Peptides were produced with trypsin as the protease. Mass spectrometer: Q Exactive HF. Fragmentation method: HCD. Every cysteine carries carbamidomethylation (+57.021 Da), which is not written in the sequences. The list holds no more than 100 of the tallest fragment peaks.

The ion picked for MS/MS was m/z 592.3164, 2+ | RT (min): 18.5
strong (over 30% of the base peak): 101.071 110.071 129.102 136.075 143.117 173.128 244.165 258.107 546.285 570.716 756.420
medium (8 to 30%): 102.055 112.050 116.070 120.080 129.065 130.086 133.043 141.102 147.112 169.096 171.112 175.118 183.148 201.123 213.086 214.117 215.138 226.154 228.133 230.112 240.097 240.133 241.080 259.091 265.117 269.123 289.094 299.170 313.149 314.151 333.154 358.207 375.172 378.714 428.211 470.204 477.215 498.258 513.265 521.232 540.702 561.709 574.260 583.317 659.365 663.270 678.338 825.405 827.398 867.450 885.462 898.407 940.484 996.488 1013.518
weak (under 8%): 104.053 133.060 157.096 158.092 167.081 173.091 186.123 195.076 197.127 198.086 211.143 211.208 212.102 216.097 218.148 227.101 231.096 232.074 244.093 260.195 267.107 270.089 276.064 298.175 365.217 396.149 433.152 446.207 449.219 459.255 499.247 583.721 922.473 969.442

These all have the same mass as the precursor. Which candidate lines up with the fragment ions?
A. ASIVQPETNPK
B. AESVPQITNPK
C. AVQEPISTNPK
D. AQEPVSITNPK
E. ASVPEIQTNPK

C

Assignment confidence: confident
Fragment ions:
147.112	y(1)+
244.165	y(2)+
358.207	y(3)+
459.255	y(4)+
546.285	y(5)+
659.365	y(6)+
756.420	y(7)+
378.714	y(7)++
885.462	y(8)+
1013.518	y(9)+
171.112	b(2)+
299.170	b(3)+
428.211	b(4)+
129.102	y(1)-H2O+
130.086	y(1)-NH3+
226.154	y(2)-H2O+
867.450	y(8)-H2O+
996.488	y(9)-NH3+
498.258	y(9)-H2O++
143.117	a(2)+
583.317	parent-H2O++
298.175	internal-PIS
313.149	internal-TNP
513.265	internal-PISTN
101.071	immonium Q
102.055	immonium E